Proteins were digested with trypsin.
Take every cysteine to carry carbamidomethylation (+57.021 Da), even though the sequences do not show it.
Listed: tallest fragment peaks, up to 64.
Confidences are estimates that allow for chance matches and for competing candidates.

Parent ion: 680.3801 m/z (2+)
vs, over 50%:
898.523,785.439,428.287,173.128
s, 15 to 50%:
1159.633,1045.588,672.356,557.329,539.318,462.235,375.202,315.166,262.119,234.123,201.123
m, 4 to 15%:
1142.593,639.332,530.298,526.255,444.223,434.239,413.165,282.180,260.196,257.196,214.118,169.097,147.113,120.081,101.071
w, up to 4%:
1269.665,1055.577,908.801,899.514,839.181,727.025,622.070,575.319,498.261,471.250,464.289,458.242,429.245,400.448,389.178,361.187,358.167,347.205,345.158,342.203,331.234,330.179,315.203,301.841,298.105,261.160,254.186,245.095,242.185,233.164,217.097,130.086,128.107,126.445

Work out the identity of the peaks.
147.113 is y1; 260.196 is y2; 331.234 is y3; 428.287 is y4; 557.329 is y5; 672.356 is y6; 785.439 is y7; 898.523 is y8; 1045.588 is y9; 1159.633 is y10; 201.123 is b2; 315.166 is b3; 462.235 is b4; 575.319 is b5; 130.086 is y1-NH3; 242.185 is y2-H2O; 539.318 is y5-H2O; 444.223 is b4-H2O; 173.128 is a2; 434.239 is a4; 169.097 is int(PA); 214.118 is int(VN); 233.164 is int(FI-CO); 234.123 is int(NF-CO); 261.160 is int(FI); 262.119 is int(NF); 282.180 is int(PAI); 342.203 is int(ILD); 361.187 is int(VNF); 375.202 is int(NFI); 413.165 is int(DEPA); 120.081 is imm F

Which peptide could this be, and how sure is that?
TVNFILDEPAIK (0.99)